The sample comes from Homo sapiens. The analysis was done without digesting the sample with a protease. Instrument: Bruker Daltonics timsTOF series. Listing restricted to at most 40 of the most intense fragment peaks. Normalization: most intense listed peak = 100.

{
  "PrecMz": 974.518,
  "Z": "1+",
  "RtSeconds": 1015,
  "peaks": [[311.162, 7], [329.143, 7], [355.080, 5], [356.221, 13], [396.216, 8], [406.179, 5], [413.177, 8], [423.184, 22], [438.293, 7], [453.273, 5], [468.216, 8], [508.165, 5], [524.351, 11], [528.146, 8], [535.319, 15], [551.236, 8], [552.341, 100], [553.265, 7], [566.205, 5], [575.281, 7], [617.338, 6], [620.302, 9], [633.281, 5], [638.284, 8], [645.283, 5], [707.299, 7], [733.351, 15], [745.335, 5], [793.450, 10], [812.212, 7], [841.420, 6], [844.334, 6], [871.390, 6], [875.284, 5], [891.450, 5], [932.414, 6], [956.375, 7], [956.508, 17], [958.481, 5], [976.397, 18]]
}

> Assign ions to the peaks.
y4 (423.18), y7 +NPV (733.35), b3 +KLN (356.22), b4 +P (453.27), b5 +V (552.34), b8 +PGS (793.45), b5-NH3 (535.32), a5 (524.35), precursor-H2O (956.51), int. NPV (311.16)

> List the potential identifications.
KLNPVPGSY
Confidence: 0.99

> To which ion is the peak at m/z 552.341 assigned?
The peak at m/z 552.341 belongs to b5, i.e. the first 5 residues (KLNPV), charge 1+.

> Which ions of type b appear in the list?
b3, b4, b5 and b8.